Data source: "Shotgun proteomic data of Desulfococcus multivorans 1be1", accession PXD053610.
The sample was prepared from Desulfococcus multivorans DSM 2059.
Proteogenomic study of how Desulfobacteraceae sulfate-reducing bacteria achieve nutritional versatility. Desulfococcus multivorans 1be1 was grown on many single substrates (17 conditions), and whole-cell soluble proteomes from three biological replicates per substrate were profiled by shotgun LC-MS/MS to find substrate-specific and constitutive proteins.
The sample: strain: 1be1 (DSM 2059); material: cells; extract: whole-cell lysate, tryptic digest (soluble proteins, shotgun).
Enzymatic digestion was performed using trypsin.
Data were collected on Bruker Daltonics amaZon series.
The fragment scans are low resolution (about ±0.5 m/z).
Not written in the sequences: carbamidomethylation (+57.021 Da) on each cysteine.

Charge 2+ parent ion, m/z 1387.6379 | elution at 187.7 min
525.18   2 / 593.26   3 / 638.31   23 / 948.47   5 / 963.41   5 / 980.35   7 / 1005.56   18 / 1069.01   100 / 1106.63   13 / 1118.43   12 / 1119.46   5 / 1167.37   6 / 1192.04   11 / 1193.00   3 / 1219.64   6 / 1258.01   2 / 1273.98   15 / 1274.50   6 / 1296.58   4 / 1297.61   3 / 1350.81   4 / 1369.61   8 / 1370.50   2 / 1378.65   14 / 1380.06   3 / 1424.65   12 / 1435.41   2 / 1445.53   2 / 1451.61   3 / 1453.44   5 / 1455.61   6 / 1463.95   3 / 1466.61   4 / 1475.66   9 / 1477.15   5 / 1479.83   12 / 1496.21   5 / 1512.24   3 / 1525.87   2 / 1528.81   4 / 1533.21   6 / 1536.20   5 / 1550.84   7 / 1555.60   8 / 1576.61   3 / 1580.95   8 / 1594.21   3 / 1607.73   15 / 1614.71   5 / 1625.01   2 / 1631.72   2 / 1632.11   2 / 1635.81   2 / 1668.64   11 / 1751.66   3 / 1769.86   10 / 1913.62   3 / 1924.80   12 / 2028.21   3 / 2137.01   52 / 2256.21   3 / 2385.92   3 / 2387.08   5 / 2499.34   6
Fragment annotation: {"y20^2": 1069.01, "y20": 2137.01, "b5": 638.31, "y9": 1005.56, "y23^2": 1273.98, "y15": 1607.73, "precursor-H2O^2": 1378.65, "y10": 1106.63, "y21^2": 1118.43, "y18": 1924.80, "y13": 1479.83, "b13": 1424.65, "b15": 1668.64, "y22^2": 1192.04, "b16": 1769.86, "b14": 1555.60, "y14": 1550.84, "b23": 2499.34, "y11": 1219.64, "b10": 1167.37, "b22 isotope": 2387.08, "b8-H2O": 963.41, "y8": 948.47, "y12": 1350.81, "b22": 2385.92, "b16-H2O": 1751.66}
Peptide: LDYFVPDMGEGAEMLTGSTEEIIEK, probability 0.99
Mods: none | Elemental formula: C121H188N26O44S2 | Matched intensity: 72% | Bonds covered: 15 of 24 | Organism: Desulfococcus multivorans | Precursor neutral mass: 2773.261 Da | Residues whose order the peaks leave open: L1-D2, P6-D7, M8-E10, S18-I22, E24-K25